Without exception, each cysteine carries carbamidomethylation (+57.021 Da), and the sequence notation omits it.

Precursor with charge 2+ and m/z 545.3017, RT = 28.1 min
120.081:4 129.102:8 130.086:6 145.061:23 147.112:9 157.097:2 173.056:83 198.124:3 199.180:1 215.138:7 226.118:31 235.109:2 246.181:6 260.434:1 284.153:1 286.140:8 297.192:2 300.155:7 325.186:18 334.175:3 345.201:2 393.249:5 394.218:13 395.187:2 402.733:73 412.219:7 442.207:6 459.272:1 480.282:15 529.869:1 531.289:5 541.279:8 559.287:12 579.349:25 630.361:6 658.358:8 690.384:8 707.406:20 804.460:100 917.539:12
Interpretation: (carb)-ELPQVSFVK (confidence 99%)
Elemental formula: C50H80N12O15 | Precursor mass error: +2.1 ppm | Intensity explained: 91% | Bond coverage: 8 of 8 | Taxon: Homo sapiens | Order not shown by the fragments: none
Peak identities: 120.081: Imm-F | 129.102: y1-H2O | 130.086: y1-NH3 | 145.061: a1 | 147.112: y1 | 173.056: b1 | 198.124: int. PQ-CO | 226.118: int. PQ | 235.109: int. SF | 246.181: y2 | 286.140: b2 | 325.186: int. PQV | 334.175: int. VSF | 345.201: y6-H2O++ | 393.249: y3 | 394.218: y7-NH3++ | 402.733: y7++ | 412.219: int. PQVS | 459.272: y8++ | 480.282: y4 | 559.287: int. PQVSF | 579.349: y5 | 658.358: int. PQVSFV | 690.384: y6-NH3 | 707.406: y6 | 804.460: y7 | 917.539: y8

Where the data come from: Source species: Homo sapiens. Enzymatic digestion was performed using trypsin. Fragmentation: HCD.